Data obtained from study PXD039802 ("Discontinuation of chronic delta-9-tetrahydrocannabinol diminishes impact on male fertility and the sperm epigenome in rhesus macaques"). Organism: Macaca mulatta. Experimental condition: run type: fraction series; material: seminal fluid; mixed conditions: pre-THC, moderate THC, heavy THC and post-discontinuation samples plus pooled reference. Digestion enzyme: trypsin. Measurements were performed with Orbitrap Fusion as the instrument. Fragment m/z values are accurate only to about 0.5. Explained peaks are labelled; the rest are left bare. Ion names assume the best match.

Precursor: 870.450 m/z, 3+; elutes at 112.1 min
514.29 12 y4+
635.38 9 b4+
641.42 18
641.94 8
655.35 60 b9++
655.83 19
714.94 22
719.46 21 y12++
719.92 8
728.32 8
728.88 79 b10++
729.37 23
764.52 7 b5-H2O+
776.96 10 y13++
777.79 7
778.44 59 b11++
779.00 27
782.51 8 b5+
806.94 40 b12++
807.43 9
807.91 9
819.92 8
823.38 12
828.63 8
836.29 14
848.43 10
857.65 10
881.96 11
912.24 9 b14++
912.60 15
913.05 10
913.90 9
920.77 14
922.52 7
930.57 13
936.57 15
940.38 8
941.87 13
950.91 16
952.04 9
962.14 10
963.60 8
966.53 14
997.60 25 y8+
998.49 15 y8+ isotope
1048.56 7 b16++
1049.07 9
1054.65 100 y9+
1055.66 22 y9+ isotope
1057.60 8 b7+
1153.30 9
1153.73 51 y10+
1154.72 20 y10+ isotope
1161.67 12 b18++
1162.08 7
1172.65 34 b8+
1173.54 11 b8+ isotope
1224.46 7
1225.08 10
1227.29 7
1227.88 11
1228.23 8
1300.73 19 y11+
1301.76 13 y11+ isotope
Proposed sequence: (tmtpro)-MAGAFQFDHFVGPIC(cam)LPELR (confident)
Modified residues: a TMTpro tag on the N-terminus and carbamidomethylation on C15
Formula: C114[13C]7H182N28[15N]2O30S2
Theoretical neutral mass: 2608.3255 Da
Matched intensity: 59%
Bond coverage: 11 of 19
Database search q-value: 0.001
Measured neutral mass: 2608.328 Da